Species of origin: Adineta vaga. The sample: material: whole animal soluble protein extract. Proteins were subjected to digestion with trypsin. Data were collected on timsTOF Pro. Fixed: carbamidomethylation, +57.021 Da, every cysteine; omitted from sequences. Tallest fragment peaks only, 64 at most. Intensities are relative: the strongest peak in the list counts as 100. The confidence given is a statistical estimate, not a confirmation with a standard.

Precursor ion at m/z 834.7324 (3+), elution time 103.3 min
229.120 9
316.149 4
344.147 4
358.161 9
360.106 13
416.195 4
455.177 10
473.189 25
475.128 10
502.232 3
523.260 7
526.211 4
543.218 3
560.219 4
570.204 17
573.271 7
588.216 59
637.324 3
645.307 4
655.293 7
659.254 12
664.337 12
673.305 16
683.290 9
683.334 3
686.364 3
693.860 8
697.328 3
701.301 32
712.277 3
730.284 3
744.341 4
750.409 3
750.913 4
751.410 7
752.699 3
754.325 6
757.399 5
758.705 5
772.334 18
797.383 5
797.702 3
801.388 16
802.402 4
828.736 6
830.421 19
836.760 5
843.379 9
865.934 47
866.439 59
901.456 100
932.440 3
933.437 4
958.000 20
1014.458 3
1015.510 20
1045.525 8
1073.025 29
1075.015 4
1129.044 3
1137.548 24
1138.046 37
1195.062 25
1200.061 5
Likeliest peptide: LDEDDIAACILDIIMHGSEMLK - 99%
Modified residues: only the fixed ones | Calculated monoisotopic mass: 2501.1852 Da | Mass error: -3.9 ppm | Bonds covered: 15 of 21 | Observed mass: 2501.175 Da | Residues whose order the peaks leave open: D12-I13, G17-K22
Peak assignments:
* 229.120 = b(2)
* 344.147 = int(DDI)
* 358.161 = b(3)
* 360.106 = int(DED)
* 416.195 = int(IAAC)
* 455.177 = b(4)-18
* 473.189 = b(4)
* 502.232 = int(CILD)
* 523.260 = y(9)^2
* 560.219 = a(5)
* 570.204 = b(5)-18
* 588.216 = b(5)
* 637.324 = y(11)^2
* 664.337 = y(6)
* 673.305 = a(6)
* 683.290 = b(6)-18
* 693.860 = y(12)^2
* 701.301 = b(6)
* 744.341 = a(7)
* 750.409 = y(13)^2
* 750.913 = y(13)^2 iso1
* 751.410 = y(13)^2 iso2
* 754.325 = b(7)-18
* 758.705 = y(20)^3
* 772.334 = b(7)
* 801.388 = y(7)
* 828.736 = p-18^3
* 830.421 = y(14)^2
* 843.379 = b(8)
* 865.934 = y(15)^2
* 866.439 = y(15)^2 iso1
* 901.456 = y(16)^2
* 932.440 = y(8)
* 958.000 = y(17)^2
* 1015.510 = y(18)^2
* 1045.525 = y(9)
* 1073.025 = y(19)^2
* 1129.044 = y(20)-17^2
* 1137.548 = y(20)^2
* 1138.046 = y(20)^2 iso1
* 1195.062 = y(21)^2